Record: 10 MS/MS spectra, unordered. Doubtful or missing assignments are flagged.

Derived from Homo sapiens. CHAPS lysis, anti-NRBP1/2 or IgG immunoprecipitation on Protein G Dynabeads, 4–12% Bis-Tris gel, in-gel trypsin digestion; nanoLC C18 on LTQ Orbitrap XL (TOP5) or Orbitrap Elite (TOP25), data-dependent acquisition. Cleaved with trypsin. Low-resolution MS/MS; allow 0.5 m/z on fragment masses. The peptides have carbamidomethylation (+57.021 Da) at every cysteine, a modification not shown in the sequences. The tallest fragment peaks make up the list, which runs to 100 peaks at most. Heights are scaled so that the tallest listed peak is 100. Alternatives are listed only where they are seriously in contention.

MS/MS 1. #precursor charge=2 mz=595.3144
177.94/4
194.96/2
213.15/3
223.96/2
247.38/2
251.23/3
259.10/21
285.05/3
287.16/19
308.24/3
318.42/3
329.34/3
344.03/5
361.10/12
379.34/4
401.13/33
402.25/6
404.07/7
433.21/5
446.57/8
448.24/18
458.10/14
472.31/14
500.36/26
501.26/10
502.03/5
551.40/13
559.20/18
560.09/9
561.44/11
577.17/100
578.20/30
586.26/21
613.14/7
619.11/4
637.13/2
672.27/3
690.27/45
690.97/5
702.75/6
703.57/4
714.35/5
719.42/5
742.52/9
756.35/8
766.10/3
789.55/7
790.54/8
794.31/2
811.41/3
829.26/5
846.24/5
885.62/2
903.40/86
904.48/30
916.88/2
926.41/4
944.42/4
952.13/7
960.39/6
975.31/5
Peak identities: 259.10 is a2, 287.16 is b2, 361.10 is y3, 401.13 is b4, 402.25 is b4 isotope, 448.24 is y4, 500.36 is b5, 501.26 is b5 isotope, 559.20 is y5-H2O, 577.17 is y5, 578.20 is y5 isotope, 586.26 is prec-H2O++, 672.27 is y6-H2O, 690.27 is y6, 714.35 is a7, 811.41 is b8-H2O, 903.40 is y9, 904.48 is y9 isotope, 926.41 is b9-H2O, 944.42 is b9
Best hit: [Delta:H(2)C(2)]-IFGGVLESDAR 90%
Neutral mass: 1188.614 Da

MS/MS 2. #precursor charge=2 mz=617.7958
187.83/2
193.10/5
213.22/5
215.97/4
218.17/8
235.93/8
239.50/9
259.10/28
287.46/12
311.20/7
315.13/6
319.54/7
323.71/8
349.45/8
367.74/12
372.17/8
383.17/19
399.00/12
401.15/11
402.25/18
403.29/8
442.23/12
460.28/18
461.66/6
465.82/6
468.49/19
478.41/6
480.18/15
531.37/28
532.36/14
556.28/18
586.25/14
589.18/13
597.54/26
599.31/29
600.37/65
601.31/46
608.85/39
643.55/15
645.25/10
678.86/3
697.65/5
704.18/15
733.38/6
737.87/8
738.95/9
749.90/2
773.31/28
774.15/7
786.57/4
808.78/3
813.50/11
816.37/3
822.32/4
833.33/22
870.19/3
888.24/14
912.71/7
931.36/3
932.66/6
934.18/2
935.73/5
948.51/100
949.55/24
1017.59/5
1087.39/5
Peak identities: 218.17 is y2, 259.10 is a2, 402.25 is b3, 531.37 is b4 or y9++, 608.85 is prec-H2O++, 704.18 is y6, 773.31 is b6, 774.15 is b6 isotope, 816.37 is y7-NH3, 833.33 is y7, 888.24 is b7, 931.36 is y8-NH3, 948.51 is y8, 949.55 is y8 isotope, 1017.59 is b8
Best hit: [Delta:H(2)C(2)]-FLDELEDEAK 85%
Neutral mass: 1233.577 Da

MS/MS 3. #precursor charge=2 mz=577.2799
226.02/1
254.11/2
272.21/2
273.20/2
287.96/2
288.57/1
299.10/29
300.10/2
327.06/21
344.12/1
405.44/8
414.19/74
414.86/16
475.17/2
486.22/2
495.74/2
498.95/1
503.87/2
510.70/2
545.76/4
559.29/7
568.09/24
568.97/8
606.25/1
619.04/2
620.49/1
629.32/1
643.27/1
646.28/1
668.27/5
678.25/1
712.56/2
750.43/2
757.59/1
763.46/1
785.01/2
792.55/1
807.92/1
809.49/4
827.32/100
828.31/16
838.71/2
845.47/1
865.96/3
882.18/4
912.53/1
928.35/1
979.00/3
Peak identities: 299.10 is a2, 327.06 is b2, 414.19 is y7++, 486.22 is y4, 568.09 is prec-H2O++, 668.27 is b5, 809.49 is y7-H2O, 827.32 is y7, 828.31 is y7 isotope, 882.18 is b7
Best hit: YYPTE[Methyl]DVPR 90%
Neutral mass: 1152.545 Da

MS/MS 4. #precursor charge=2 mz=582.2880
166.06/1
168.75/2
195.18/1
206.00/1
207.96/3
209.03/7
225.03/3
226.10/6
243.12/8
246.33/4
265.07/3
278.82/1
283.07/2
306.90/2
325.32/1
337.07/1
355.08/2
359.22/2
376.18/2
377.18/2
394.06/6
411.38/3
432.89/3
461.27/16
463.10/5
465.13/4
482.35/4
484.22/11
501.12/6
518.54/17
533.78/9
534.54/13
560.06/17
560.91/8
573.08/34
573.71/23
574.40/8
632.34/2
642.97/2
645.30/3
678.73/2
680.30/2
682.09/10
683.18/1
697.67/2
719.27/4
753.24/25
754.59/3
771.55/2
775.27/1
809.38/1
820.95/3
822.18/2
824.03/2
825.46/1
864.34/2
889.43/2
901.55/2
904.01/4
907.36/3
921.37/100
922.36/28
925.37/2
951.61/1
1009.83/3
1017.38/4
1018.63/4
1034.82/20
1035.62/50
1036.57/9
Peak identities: 225.03 is b2-H2O, 226.10 is b2-NH3, 243.12 is b2, 359.22 is y3-NH3, 376.18 is y3, 394.06 is b4-NH3, 411.38 is b4, 461.27 is y8++, 465.13 is b5-NH3, 482.35 is b5, 501.12 is y4-H2O, 518.54 is y9++, 573.08 is prec-H2O++, 645.30 is b6, 682.09 is y5, 683.18 is y5 isotope, 753.24 is y6, 921.37 is y8, 922.36 is y8 isotope, 1035.62 is y9, 1036.57 is y9 isotope
Best hit: KNPAAYE[Methyl]NDK 90%
Neutral mass: 1162.561 Da

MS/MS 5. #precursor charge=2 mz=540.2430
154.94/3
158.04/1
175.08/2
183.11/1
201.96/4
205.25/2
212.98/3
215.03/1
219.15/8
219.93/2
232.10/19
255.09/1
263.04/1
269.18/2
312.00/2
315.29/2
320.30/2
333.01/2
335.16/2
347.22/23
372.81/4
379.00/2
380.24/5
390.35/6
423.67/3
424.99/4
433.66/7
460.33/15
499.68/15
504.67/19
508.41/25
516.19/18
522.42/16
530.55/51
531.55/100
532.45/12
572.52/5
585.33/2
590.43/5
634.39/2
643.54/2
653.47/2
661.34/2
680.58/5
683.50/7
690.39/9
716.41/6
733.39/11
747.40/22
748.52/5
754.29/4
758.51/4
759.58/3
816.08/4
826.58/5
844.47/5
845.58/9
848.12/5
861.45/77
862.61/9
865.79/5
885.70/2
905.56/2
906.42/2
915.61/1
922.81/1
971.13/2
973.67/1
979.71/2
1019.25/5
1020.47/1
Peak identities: 175.08 is y1, 219.15 is b2, 232.10 is y2, 347.22 is y3, 460.33 is y4, 504.67 is y9++, 516.19 is b5-NH3, 531.55 is prec-H2O++, 690.39 is y6, 716.41 is b7-NH3, 733.39 is b7, 747.40 is y7, 748.52 is y7 isotope, 844.47 is y8-NH3, 861.45 is y8, 862.61 is y8 isotope
Best hit: AM[Oxidation]NGE[Methyl]SLDGR 90%
Neutral mass: 1078.471 Da

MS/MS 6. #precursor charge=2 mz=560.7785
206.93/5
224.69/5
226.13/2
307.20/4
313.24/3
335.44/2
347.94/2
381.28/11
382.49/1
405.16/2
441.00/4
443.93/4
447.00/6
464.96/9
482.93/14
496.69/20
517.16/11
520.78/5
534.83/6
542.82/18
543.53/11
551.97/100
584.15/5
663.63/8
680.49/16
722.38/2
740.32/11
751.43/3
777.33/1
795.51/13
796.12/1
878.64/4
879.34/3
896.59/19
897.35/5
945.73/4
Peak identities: 206.93 is b2-H2O, 381.28 is y3, 441.00 is b4, 517.16 is y8++, 551.97 is prec-H2O++, 584.15 is b5, 680.49 is y5, 722.38 is b6-H2O, 740.32 is b6, 777.33 is y6-H2O, 795.51 is y6, 878.64 is y7-H2O, 879.34 is y7-NH3, 896.59 is y7
Best hit: SHTDE[Methyl]RPHK 85%
Neutral mass: 1119.542 Da

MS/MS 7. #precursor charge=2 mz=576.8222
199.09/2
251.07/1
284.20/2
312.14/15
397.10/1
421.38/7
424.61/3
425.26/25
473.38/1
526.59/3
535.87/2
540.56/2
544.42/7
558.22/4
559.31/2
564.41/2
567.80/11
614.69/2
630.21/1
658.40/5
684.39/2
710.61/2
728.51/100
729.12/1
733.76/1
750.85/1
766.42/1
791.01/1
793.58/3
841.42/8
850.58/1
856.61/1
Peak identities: 199.09 is b2, 284.20 is a3, 312.14 is b3, 421.38 is y8++, 425.26 is b4, 567.80 is prec-H2O++, 710.61 is y7-H2O, 728.51 is y7, 793.58 is b8, 841.42 is y8
Best hit: [Delta:H(2)C(2)]-DGLLPTGLGQR 85%
Neutral mass: 1151.630 Da

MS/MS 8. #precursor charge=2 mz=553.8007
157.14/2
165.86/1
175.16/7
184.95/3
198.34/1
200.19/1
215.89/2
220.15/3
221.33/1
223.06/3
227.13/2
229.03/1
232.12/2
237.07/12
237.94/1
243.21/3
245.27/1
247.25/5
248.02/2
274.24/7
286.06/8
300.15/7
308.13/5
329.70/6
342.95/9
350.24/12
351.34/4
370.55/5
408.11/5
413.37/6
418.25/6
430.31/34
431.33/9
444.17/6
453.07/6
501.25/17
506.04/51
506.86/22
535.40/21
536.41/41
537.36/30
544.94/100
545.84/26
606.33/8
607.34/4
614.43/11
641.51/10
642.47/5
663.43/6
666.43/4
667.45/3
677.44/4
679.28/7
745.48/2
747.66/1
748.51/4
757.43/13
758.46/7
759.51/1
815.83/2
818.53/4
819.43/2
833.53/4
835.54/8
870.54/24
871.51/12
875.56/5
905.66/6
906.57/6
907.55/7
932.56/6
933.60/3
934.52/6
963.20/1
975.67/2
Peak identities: 175.16 is y1, 232.12 is y2, 237.07 is b2, 350.24 is b3, 444.17 is y4, 501.25 is y5, 544.94 is prec-H2O++, 606.33 is b5, 607.34 is b5 isotope, 614.43 is y6, 663.43 is b6, 757.43 is y7, 758.46 is y7 isotope, 870.54 is y8, 871.51 is y8 isotope, 875.56 is b8, 932.56 is b9, 933.60 is b9 isotope
Best hit: VHIE[Methyl]IGPDGR 90%
Neutral mass: 1105.587 Da

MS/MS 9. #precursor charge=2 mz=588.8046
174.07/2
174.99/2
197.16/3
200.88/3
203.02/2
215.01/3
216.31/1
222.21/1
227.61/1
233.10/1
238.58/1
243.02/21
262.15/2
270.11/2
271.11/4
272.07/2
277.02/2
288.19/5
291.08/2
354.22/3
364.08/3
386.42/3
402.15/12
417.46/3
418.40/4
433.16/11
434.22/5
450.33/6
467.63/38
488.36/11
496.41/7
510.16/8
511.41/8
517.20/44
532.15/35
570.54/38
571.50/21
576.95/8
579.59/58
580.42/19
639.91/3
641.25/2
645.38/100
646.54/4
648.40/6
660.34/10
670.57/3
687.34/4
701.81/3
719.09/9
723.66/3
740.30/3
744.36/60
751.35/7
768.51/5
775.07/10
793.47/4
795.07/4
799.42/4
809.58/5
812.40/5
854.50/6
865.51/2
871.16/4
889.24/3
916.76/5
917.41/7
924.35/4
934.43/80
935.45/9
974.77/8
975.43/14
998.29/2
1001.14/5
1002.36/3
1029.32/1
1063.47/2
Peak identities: 174.99 is y1, 215.01 is a2, 243.02 is b2, 270.11 is y2-H2O, 271.11 is y2-NH3, 288.19 is y2, 402.15 is y3, 433.16 is b3, 467.63 is y7++, 517.20 is y4, 532.15 is b4 or y8++, 579.59 is prec-H2O++, 645.38 is y5, 646.54 is y5 isotope, 660.34 is b5, 744.36 is y6, 917.41 is y7-NH3, 934.43 is y7, 935.45 is y7 isotope, 1063.47 is y8
Best hit: LEW[Trp->Kynurenin]VQDNIR 90%
Neutral mass: 1175.595 Da

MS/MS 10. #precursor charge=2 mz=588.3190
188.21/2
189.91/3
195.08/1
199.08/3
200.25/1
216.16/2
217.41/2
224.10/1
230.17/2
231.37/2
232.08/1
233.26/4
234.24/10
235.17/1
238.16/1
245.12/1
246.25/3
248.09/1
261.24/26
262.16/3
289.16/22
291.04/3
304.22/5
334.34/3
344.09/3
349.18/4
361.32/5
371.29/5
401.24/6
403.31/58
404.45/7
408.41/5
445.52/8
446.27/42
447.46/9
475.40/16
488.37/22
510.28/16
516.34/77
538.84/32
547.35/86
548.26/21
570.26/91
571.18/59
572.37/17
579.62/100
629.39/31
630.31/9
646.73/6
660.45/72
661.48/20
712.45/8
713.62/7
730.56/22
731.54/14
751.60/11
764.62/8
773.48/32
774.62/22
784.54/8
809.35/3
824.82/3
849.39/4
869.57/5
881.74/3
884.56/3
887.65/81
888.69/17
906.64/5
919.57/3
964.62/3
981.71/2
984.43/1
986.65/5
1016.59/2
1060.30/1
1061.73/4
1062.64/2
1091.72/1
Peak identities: 216.16 is y2-H2O, 234.24 is y2, 261.24 is a2, 289.16 is b2, 349.18 is y3, 403.31 is b3, 404.45 is b3 isotope, 446.27 is y4, 447.46 is y4 isotope, 488.37 is a4, 516.34 is b4, 547.35 is y5, 548.26 is y5 isotope, 579.62 is prec-H2O++, 629.39 is b5, 630.31 is b5 isotope, 660.45 is y6, 661.48 is y6 isotope, 712.45 is b6-H2O, 730.56 is b6, 773.48 is y7, 869.57 is y8-H2O, 887.65 is y8, 888.69 is y8 isotope
Best hit: [Delta:H(2)C(2)]-VYNLLTPDSK 80%
Neutral mass: 1174.623 Da